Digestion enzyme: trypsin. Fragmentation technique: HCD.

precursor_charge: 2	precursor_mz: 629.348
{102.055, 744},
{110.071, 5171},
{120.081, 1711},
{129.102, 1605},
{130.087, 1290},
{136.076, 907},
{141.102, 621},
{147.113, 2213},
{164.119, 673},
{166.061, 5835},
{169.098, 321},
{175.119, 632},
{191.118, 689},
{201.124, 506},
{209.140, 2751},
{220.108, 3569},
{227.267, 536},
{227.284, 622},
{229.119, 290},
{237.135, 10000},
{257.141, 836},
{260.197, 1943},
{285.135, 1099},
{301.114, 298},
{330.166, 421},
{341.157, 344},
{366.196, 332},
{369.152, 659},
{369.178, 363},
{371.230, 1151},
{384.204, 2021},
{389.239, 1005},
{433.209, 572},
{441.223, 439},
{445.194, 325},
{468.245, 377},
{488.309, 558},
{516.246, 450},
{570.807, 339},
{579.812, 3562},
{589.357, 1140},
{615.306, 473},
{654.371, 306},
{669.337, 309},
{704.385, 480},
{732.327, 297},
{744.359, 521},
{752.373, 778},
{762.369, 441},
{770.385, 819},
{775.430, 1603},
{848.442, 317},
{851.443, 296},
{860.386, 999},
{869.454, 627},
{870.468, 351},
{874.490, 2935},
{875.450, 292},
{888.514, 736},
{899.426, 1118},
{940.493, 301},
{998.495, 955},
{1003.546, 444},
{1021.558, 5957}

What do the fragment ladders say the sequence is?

The precursor ion at m/z 629.348 carries charge 2+, so its neutral mass is 1256.681 Da.

With water plus a proton (19.018) as the starting point, the y ladder from the C-terminus reads:
y1 147.113: +128.095 = K
y2 260.197: +113.084 = L/I
y3 389.239: +129.042 = E
y4 488.309: +99.070 = V
y5 589.357: +101.048 = T
y6 704.385: +115.028 = D
y8 874.490: +170.105 = a gap (could be A + V, or G + L/I, in either order)
y9 1021.558: +147.068 = F
End of the y ladder to MH+: 236.13 = a gap (could be H + V, in either order)

b series from the N-terminal end, starting value H+ (1.007):
b2 237.135: +236.128 = a gap (could be H + V, in either order)
b3 384.204: +147.069 = F
b4 441.223: +57.019 = G
b6 669.337: +228.114 = a gap (could be D + L/I, or E + V, in either order)
b7 770.385: +101.048 = T
b8 869.454: +99.069 = V
b9 998.495: +129.041 = E
(MH+ - H2O) less the final b ion: 241.18 = a gap (could be K + L/I, in either order)

Between the cleavages of b 441.223 and y 704.385, by the precursor mass: 113.09 = L/I

That gives [236.128]FGLDTVELK; these steps do not settle the rest. Mass does not tell L from I, so L stands for either.

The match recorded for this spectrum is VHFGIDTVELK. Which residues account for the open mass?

236.128 = VH (calculated 236.127)
Calculated mass 1256.676 Da; observed 1256.681 Da.

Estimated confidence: secure, 99%
Explained peaks:
mz,ion
102.055,imm. E
110.071,imm. H
120.081,imm. F
129.102,y1-H2O
130.087,y1-NH3
147.113,y1
201.124,internal TV
209.140,a2
229.119,internal ID
237.135,b2
257.141,internal HF-CO
260.197,y2
285.135,internal HF
330.166,internal IDT
366.196,b3-H2O
371.230,y3-H2O
384.204,b3
389.239,y3
433.209,internal FGID
441.223,b4
445.194,internal DTVE
488.309,y4
570.807,y10-H2O++
579.812,y10++
589.357,y5
669.337,b6
704.385,y6
752.373,b7-H2O
770.385,b7
851.443,b8-H2O
869.454,b8
874.490,y8
998.495,b9
1003.546,y9-H2O
1021.558,y9